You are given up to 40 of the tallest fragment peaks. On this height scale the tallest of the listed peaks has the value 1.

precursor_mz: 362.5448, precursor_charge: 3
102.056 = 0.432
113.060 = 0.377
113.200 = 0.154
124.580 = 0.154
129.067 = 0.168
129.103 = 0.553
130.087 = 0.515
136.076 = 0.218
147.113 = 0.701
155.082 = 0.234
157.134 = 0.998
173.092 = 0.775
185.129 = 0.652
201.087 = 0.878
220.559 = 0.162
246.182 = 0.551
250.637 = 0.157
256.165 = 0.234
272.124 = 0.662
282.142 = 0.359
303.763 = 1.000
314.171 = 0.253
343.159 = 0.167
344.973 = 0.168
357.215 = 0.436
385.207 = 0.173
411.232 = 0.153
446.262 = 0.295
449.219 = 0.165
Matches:
#1 AIAEAALAEVK, secure
Modified residues: none
Share of listed intensity explained: 56%
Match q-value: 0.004
Observed mass: 1084.613 Da
Identified fragments: 157.134 is a2; 147.113 is y1; 272.124 is int AEA; 185.129 is b2; 129.103 is y1-H2O; 246.182 is y2; 130.087 is y1-NH3; 357.215 is y3-H2O; 102.056 is immonium E; 446.262 is y4; 314.171 is int IAE; 256.165 is b3; 385.207 is b4; 343.159 is int AEAA

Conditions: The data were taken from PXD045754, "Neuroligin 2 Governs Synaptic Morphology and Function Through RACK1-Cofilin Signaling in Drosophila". organism=Drosophila melanogaster. Sample details: extract: affinity pull-down. The protein sample was treated with trypsin for digestion. Spectra were recorded on Q Exactive using HCD fragmentation.